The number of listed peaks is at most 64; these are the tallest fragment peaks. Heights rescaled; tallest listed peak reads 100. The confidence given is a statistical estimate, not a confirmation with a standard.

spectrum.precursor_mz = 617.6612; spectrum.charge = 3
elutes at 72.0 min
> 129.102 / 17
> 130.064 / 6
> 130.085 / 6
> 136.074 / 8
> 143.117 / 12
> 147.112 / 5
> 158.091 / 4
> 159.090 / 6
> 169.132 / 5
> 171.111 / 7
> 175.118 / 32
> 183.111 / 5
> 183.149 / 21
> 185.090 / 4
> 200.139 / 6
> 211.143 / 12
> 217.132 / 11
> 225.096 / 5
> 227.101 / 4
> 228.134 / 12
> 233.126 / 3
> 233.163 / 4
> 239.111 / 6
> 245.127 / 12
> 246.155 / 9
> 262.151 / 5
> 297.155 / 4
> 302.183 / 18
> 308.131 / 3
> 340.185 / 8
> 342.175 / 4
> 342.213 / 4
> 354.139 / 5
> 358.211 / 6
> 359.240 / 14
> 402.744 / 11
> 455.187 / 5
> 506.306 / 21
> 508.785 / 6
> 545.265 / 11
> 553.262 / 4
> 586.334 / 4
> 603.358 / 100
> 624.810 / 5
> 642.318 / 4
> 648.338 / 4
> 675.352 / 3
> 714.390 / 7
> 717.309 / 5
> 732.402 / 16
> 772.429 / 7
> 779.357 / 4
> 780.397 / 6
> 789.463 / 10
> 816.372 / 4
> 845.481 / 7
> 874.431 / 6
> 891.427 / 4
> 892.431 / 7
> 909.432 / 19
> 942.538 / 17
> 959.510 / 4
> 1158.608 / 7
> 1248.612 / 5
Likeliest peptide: GGLNLTHSEPLEPFLAR
Conf.: very high
Monoisotopic mass: 1849.9686 Da | Matched intensity: 73% | Observed mass: 1849.962 Da | Order not fixed by the main ion series: G1-L3, L5-T6
Marked peaks: 143.117: internal GL-CO, 158.091: y1-NH3+, 171.111: internal GL, 175.118: y1+, 183.149: internal PL-CO, 200.139: a3+, 211.143: internal PL, 217.132: internal PF-CO, 225.096: internal HS, 227.101: internal EP, 228.134: b3+, 239.111: internal TH, 245.127: internal PF, 246.155: y2+, 302.183: y5++, 340.185: internal EPL, 342.175: b4+, 342.213: y3-NH3+, 354.139: internal HSE, 358.211: internal PFL, 359.240: y3+, 455.187: internal THSE, 506.306: y4+, 586.334: y5-NH3+, 603.358: y5+, 624.810: b12++, 648.338: y11++, 675.352: b7-H2O+, 714.390: y6-H2O+, 732.402: y6+, 780.397: b8+, 845.481: y7+, 891.427: b9-H2O+, 909.432: b9+, 942.538: y8+, 1158.608: y10+, 1248.612: b12+

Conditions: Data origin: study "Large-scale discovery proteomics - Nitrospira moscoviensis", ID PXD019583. Taxon: Nitrospira moscoviensis. Conditions of this sample: run type: fraction series; strain: M-1; genome: NZ_CP011801.1; material: cells; medium: NOB mineral salts medium with nitrite; setting: membrane bioreactor, steady state; extract: soluble protein fraction, high pH reversed-phase fractionated; fraction: high pH fraction 6. Protease for the digest: trypsin. The peptides were measured on Q Exactive.